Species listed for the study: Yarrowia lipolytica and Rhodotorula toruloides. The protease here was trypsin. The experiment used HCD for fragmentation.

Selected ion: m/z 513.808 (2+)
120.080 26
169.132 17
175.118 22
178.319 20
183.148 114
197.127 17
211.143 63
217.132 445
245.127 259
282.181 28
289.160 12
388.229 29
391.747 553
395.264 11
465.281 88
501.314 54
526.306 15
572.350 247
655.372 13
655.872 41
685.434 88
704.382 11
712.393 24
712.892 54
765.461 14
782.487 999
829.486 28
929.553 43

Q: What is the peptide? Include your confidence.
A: PFPIALVNR - secure

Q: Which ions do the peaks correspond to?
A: y1 at 175.118; y2 at 289.160; y3 at 388.229; y4 at 501.314; y5 at 572.350; y6 at 685.434; y7 at 782.487; y7^2 at 391.747; y8 at 929.553; y8^2 at 465.281; b2 at 245.127; b5 at 526.306; y7-NH3 at 765.461; a2 at 217.132; PI-CO internal at 183.148; PI internal at 211.143; PIA internal at 282.181; PIAL internal at 395.264; immonium F at 120.080

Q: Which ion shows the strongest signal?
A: The signal at m/z 782.487 is annotated y7: the last 7 residues (PIALVNR), charge 1+.

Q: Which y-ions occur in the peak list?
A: y1, y2, y3, y4, y5, y6, y7 and y8.

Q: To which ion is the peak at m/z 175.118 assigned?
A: m/z 175.118 is identified as y1, representing the last residue (R), charge 1+.

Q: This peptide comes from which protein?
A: PLD phosphodiesterase domain-containing protein (Rt10032_c02g1161, A0A511KCM7, Rhodotorula toruloides), residues 677 to 685 (shared; other genes: 3).